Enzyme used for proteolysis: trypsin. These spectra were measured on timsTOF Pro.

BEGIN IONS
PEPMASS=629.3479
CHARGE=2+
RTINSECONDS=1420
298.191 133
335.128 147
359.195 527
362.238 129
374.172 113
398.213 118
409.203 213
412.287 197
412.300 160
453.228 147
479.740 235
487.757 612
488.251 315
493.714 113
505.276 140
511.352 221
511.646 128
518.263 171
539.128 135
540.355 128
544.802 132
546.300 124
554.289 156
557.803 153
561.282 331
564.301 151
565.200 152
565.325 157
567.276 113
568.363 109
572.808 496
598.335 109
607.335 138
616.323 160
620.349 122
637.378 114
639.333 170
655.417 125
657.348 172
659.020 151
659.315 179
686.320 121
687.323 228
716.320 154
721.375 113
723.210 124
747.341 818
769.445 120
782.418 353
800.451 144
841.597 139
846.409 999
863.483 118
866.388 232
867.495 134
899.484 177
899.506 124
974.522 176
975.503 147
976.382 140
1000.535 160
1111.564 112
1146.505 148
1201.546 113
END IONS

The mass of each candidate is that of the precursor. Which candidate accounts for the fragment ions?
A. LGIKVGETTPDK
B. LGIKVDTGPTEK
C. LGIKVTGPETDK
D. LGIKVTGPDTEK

The answer is A.

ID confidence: secure
Ion assignments: y3 (359.195), y7²⁺ (374.172), b4 (412.287), y9²⁺ (487.757), b5 (511.352), y5 (561.282), y11-NH3²⁺ (564.301), y11²⁺ (572.808), precursor-H2O²⁺ (620.349), y7 (747.341), y8 (846.409), b9 (899.506), y9 (974.522)